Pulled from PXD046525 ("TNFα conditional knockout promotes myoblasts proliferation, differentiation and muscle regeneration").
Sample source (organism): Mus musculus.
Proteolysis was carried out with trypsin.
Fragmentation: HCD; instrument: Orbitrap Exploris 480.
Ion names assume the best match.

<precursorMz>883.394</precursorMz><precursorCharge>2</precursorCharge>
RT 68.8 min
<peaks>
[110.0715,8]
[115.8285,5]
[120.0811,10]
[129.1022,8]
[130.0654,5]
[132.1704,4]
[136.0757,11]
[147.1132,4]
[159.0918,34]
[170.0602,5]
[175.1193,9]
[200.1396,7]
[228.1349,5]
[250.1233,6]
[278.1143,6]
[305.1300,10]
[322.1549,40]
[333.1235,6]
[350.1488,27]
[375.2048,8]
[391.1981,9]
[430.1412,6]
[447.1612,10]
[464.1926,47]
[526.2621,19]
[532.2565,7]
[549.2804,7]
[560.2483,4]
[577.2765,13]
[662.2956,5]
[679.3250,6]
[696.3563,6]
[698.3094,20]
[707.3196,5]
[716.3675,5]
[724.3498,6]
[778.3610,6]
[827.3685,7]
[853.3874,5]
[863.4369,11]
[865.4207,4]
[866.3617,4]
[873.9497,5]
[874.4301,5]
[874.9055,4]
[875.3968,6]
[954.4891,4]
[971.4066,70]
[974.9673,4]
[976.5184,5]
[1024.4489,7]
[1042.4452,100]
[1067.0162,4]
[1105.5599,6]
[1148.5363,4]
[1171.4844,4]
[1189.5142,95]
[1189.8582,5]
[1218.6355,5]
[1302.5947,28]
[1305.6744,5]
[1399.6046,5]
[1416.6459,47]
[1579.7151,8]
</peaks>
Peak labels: 120.0811: imm F, 136.0757: imm Y, 159.0918: imm W, 175.1193: y1, 200.1396: internal-NL-CO, 228.1349: internal-NL, 278.1143: internal-YN, 322.1549: a2, 350.1488: b2, 375.2048: internal-NLF, 391.1981: internal-YNL, 447.1612: b3-NH3, 464.1926: b3, 526.2621: y4, 549.2804: a4, 560.2483: b4-NH3, 577.2765: b4, 698.3094: y6, 707.3196: b5-NH3, 724.3498: b5, 778.3610: b6-NH3, 866.3617: y8-H2O, 971.4066: y9, 1042.4452: y10, 1189.5142: y11, 1302.5947: y12, 1399.6046: y13-NH3, 1416.6459: y13, 1579.7151: y14
Candidate sequences: {"WYNLFASGEGDYSTR": "99%"}
PTMs: none
Calculated monoisotopic mass: 1764.7744 Da
Cleavages seen: 9 of 14
From protein: Prolyl 4-hydroxylase subunit alpha-1 (P4ha1, Q60715)
Position in protein: 485-499
Species: Mus musculus
Specificity: one end was not made by the enzyme
Order taken from the database: S7-E9, G10-D11, Y12-T14